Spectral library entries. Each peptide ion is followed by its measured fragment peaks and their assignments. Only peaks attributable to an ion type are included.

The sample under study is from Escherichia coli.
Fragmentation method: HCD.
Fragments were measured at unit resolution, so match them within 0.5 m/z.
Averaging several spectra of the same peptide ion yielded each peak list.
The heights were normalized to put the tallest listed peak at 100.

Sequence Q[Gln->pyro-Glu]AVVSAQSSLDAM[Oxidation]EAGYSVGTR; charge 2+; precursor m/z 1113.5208
<peaks>
333.23 : 68 "y3"
381.12 : 100 "b4"
450.16 : 51 "b5-H2O"
468.09 : 51 "b5"
519.29 : 91 "y5"
739.36 : 69 "y7"
754.22 : 62 "b8"
810.61 : 52 "y8"
939.51 : 47 "y9"
1157.47 : 43 "y11"
1272.61 : 43 "y12"
1487.68 : 40 "b15"
</peaks>
Chance of being right: 99%

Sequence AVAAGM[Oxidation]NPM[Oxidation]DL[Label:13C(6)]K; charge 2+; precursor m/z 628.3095
<peaks>
266.24 : 31 "y2"
625.38 : 73 "y5"
739.40 : 55 "y6"
886.45 : 36 "y7"
943.50 : 100 "y8"
1014.53 : 51 "y9"
1085.56 : 80 "y10"
1086.58 : 35 "y10 isotope"
</peaks>
Chance of being right: 99%

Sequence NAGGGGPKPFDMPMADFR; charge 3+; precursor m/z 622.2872
<peaks>
322.21 : 100 "y2"
368.87 : 40 "b9++"
508.32 : 22 "y4"
616.44 : 11 "precursor-H2O+++"
639.34 : 33 "y5 or b8"
736.43 : 79 "y6 or b9"
783.72 : 12 "y14++"
812.09 : 19 "y15++"
840.63 : 99 "y16++"
867.43 : 29 "y7"
868.44 : 12 "y7 isotope"
982.36 : 15 "y8"
998.47 : 19 "b11"
999.50 : 12 "b11 isotope"
1129.52 : 17 "y9 or b12"
1226.54 : 54 "y10 or b13"
</peaks>
Chance of being right: 99%

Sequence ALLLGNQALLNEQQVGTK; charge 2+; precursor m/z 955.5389
<peaks>
147.12 : 31 "y1"
185.02 : 45 "b2"
298.31 : 99 "b3"
305.16 : 81 "y3"
404.22 : 31 "y4"
532.35 : 26 "y5"
693.41 : 24 "b7-NH3"
710.46 : 29 "b7"
903.42 : 65 "y8"
946.66 : 30 "precursor-H2O++"
1016.63 : 60 "y9"
1129.61 : 100 "y10"
1200.69 : 57 "y11"
1499.85 : 55 "y14"
1500.84 : 32 "y14 isotope"
</peaks>
Chance of being right: 99%